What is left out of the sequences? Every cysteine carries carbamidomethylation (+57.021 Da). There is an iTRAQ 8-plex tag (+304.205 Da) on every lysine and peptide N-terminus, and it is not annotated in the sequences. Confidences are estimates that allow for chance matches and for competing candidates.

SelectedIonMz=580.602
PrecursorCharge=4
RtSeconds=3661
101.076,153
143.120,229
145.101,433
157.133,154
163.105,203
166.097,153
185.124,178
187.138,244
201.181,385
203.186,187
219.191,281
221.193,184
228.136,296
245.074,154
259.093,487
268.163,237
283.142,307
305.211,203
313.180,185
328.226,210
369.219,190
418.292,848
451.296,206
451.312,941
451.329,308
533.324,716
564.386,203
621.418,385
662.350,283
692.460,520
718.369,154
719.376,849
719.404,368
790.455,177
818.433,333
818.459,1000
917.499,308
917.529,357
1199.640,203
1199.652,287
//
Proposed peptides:
* LN(deam)EGVVQATLLALAGLK, high, 99%
Modified residues: deamidation on N2
Elemental formula: C91[13C]14H183N25[15N]2O30
Calculated mass: 2318.4035 Da
Share of listed intensity explained: 48%
Measured neutral mass: 2318.379 Da
Assigned peaks: int. N(deam)E at 245.07 | cleaved tag at 305.21 | b1 at 418.29 | y1 at 451.31 | b2 at 533.32 | y3 at 621.42 | y4 at 692.46 | b4 at 719.38 | a5 at 790.46 | b5 at 818.46 | b6 at 917.53 | b9-H2O at 1199.65

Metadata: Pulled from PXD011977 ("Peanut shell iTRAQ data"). The sample was prepared from Arachis hypogaea. Sample conditions: run type: fraction series; material: shell; extract: high-pH reversed-phase peptide fraction; itraq channels: mixed treatment conditions. enzyme=trypsin. Spectra were acquired on TripleTOF 5600.